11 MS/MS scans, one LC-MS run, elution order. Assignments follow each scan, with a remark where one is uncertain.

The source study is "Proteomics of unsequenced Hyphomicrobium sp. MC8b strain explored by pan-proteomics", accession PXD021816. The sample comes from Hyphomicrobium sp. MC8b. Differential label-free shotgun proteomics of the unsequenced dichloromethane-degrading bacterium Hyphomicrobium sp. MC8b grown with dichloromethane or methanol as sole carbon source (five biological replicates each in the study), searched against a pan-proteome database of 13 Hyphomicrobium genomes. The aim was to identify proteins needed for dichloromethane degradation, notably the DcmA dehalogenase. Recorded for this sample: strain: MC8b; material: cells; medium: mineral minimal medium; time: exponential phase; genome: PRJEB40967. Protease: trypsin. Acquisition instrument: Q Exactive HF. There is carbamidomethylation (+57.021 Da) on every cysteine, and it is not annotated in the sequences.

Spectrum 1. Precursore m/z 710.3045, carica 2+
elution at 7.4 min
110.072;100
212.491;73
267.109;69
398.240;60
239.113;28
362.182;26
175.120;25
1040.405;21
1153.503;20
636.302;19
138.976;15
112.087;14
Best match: HELSSDDSTGSER - 90%
PTMs: none | Chemical formula: C54H86N18O27 | Calculated mass: 1418.5910 Da
Labelled peaks: 110.072 = immonium H, 112.087 = immonium R-NH3, 175.120 = y1, 239.113 = a2, 267.109 = b2, 362.182 = b3-H2O, 636.302 = y6, 1040.405 = y10, 1153.503 = y11

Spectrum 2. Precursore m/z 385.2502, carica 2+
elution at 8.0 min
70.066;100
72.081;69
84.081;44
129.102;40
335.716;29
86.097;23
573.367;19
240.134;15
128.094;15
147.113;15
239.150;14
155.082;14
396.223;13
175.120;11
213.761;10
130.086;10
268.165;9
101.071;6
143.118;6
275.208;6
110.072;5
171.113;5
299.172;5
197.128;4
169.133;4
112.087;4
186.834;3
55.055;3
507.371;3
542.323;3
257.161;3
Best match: no peptide assigned

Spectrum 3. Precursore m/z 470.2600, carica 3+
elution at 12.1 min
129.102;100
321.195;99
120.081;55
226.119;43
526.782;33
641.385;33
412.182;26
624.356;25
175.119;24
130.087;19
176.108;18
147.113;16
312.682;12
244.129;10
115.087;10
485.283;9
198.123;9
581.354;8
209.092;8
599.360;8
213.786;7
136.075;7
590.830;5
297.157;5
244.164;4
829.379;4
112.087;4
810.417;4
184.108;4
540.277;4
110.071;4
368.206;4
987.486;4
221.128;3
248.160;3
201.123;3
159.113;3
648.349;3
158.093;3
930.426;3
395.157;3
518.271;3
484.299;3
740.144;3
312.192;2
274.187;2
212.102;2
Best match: IDKPQADPNRVR - 95%
PTMs: none | Chemical formula: C59H101N21O19 | Calculated mass: 1407.7583 Da
Labelled peaks: 112.087 = immonium R-NH3, 158.093 = y1-NH3, 175.119 = y1, 201.123 = a2, 274.187 = y2, 297.157 = PQA internal, 312.682 = y5-NH3++, 321.195 = y5++, 368.206 = PNR internal, 412.182 = PQAD internal, 518.271 = y9-NH3++, 526.782 = y9++, 590.830 = y10++, 624.356 = y5-NH3, 641.385 = y5, 648.349 = y11++, 810.417 = y7-NH3

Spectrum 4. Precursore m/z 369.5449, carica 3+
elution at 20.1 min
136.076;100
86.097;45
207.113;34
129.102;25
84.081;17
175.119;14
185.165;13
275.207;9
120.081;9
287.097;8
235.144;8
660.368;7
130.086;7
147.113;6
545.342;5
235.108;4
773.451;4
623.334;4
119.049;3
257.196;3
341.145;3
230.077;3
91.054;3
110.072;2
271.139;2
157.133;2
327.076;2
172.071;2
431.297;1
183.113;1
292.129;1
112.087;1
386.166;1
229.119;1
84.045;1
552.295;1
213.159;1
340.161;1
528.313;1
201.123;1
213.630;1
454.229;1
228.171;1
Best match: IVFSDNVGKK - 95%
PTMs: none | Chemical formula: C50H83N13O15 | Calculated mass: 1105.6132 Da
Labelled peaks: 84.081 = immonium K-NH3, 86.097 = immonium L/I, 120.081 = immonium F, 129.102 = y1-H2O, 130.086 = y1-NH3, 147.113 = y1, 185.165 = a2, 213.159 = b2, 257.196 = y2-H2O, 271.139 = NVG internal, 275.207 = y2, 386.166 = DNVG internal, 431.297 = y4, 528.313 = y5-NH3, 545.342 = y5, 660.368 = y6

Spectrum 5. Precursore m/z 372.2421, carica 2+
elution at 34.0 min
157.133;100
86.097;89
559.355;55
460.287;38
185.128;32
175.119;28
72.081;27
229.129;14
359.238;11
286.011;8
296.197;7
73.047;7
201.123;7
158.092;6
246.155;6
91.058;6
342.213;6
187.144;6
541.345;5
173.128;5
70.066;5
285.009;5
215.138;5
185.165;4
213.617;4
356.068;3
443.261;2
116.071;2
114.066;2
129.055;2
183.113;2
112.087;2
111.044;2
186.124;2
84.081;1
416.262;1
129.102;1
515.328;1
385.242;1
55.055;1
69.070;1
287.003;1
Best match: no peptide assigned

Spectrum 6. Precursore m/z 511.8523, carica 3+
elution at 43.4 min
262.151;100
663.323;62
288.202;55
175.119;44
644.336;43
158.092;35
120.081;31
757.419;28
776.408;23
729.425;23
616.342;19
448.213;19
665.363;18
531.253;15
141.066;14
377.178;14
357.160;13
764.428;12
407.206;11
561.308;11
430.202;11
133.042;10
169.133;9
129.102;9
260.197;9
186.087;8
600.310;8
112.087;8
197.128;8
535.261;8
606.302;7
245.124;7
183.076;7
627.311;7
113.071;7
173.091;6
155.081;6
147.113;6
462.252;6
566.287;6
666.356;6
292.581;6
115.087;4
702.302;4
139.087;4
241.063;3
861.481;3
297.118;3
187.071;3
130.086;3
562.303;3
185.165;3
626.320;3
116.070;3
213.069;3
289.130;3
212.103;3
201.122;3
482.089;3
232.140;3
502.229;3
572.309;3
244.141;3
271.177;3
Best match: not identified
Several fragments fit a peptide of similar m/z: GRSETLLLGAQTMR, charge 3, m/z 511.61; its peaks: 175.119 = y1, 407.206 = y3, 430.202 = b4, 531.253 = b5, 606.302 = y5, 644.336 = b6, 663.323 = y6, 757.419 = b7, 776.408 = y7

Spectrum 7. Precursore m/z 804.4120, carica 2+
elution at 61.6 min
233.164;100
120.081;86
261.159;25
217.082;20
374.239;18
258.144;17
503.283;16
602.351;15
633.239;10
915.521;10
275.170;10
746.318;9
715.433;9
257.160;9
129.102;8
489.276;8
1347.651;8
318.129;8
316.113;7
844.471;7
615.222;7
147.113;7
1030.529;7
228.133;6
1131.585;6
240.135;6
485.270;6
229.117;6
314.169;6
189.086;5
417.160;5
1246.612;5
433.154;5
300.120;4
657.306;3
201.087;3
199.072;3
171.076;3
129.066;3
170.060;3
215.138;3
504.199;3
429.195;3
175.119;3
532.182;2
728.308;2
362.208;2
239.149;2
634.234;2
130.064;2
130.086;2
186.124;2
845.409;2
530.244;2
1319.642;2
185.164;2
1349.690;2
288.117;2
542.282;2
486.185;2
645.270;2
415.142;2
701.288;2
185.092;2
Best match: unassigned

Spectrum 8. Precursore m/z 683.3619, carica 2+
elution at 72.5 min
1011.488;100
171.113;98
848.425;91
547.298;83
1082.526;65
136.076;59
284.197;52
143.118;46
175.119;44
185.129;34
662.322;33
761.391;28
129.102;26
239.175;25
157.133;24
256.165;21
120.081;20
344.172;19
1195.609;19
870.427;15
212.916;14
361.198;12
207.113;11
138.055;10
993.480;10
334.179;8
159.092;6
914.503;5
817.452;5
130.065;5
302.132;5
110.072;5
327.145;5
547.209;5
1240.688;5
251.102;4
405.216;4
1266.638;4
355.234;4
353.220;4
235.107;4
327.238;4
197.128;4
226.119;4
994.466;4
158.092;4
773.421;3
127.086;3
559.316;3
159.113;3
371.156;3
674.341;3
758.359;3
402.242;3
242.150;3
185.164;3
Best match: none found

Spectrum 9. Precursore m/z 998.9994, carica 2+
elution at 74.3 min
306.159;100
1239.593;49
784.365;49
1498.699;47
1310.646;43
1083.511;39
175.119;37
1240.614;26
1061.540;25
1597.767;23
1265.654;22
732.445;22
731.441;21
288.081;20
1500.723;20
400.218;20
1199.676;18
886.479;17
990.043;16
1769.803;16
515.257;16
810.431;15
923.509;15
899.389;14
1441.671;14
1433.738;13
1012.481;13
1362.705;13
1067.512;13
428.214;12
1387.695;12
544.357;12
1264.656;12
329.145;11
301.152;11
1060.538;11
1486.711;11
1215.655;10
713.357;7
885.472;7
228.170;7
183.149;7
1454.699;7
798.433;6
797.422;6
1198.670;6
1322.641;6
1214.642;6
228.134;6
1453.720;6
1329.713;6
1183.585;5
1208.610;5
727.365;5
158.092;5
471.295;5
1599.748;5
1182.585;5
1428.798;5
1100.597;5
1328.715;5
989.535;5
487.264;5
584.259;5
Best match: VKGDVGMAGVAIDSIYDMR - 99%
PTMs: none | Chemical formula: C85H141N23O28S2 | Calculated mass: 1995.9758 Da
Labelled peaks: 158.092 = y1-NH3, 175.119 = y1, 228.134 = AGV internal, 228.170 = b2, 301.152 = KGD internal, 306.159 = y2, 329.145 = GDVG internal, 400.218 = b4, 784.365 = y6, 899.389 = y7, 1012.481 = y8, 1083.511 = y9, 1182.585 = y10, 1183.585 = y10 isotope, 1239.593 = y11, 1310.646 = y12, 1441.671 = y13, 1498.699 = y14, 1597.767 = y15, 1769.803 = y17

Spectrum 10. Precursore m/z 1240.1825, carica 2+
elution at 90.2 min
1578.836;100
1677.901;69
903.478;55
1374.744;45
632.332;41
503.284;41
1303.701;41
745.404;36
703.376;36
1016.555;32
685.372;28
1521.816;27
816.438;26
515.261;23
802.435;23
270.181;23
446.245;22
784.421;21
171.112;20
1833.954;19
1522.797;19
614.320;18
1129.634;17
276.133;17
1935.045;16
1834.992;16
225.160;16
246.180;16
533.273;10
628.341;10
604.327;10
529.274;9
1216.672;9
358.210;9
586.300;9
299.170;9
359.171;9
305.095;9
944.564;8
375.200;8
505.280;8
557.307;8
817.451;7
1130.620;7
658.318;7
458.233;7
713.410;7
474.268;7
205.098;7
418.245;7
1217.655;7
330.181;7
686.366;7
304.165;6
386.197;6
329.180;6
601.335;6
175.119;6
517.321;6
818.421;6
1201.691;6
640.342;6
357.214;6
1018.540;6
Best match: no reliable match

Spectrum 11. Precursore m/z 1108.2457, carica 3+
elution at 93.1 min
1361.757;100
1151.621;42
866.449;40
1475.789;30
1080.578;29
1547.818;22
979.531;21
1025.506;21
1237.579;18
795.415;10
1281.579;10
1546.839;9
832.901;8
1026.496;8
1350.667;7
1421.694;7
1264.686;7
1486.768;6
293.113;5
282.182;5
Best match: unassigned